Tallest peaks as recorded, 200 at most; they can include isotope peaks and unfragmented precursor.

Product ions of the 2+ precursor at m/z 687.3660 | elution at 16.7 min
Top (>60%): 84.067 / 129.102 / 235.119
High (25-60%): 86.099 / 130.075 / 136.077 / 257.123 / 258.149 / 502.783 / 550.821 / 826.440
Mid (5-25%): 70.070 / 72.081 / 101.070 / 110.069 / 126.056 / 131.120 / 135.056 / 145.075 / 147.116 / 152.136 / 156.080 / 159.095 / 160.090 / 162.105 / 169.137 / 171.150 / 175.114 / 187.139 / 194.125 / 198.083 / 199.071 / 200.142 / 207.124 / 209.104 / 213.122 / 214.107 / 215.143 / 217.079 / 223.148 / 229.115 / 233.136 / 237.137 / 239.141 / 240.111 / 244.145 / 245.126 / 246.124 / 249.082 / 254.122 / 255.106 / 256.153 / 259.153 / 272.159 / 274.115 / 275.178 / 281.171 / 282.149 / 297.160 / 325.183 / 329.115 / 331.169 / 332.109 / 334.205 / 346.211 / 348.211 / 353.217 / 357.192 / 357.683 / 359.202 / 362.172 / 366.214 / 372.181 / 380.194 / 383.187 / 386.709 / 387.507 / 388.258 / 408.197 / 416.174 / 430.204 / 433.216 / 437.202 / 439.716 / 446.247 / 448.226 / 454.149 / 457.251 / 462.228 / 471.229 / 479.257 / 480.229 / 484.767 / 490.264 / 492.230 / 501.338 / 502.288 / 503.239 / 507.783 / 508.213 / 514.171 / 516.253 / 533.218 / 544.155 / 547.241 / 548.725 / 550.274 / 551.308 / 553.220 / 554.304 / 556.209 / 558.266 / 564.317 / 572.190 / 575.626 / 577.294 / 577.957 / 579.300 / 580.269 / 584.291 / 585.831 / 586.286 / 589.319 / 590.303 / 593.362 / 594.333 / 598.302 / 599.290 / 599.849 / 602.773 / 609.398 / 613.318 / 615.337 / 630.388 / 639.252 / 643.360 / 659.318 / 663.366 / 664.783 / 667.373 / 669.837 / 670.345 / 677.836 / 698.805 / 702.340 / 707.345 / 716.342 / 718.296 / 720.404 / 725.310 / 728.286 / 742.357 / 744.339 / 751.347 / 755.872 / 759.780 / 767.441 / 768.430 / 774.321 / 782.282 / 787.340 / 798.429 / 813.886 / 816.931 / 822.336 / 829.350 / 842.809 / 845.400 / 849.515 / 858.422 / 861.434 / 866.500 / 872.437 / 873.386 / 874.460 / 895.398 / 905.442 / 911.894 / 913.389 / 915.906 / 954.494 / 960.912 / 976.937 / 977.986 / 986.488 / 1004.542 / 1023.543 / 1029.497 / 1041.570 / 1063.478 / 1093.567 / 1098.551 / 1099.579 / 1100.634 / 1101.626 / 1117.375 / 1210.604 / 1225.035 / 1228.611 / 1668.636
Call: WSPHVHELLQK [99%]
Intensity explained: 25% | Neutral mass: 1372.717 Da | Stretches of unproven order: none
Ions assigned:
ion	m/z
y1	147.116
y2	275.178
y3	388.258
y4	501.338
y5	630.388
y6	767.441
y7	866.500
y8^2+	502.288
y9	1100.634
y9^2+	550.821
y10^2+	594.333
b2	274.115
b4	508.213
b6	744.339
b7	873.386
b7^2+	437.202
b8	986.488
b9	1099.579
b9^2+	550.274
y1-H2O	129.102
y2-NH3	258.149
y7-NH3	849.515
y10-NH3^2+	585.831
b10-NH3	1210.604
a1	159.095
a2	246.124
a7	845.400
int HEL	380.194
int VHEL	479.257
int HVHE	503.239
immonium V	72.081
immonium L/I	86.099
immonium Q	101.070
immonium H	110.069
y2-NH3 isotope	259.153
y9 isotope	1101.626

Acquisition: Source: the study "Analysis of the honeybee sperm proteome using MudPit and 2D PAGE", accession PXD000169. The sample analysed here came from Apis mellifera. Conditions of this sample: material: sperm; time: adult male, 2-3 weeks after emergence; method: MudPIT, strong cation exchange then C18, Agilent QTOF. Proteolysis: trypsin.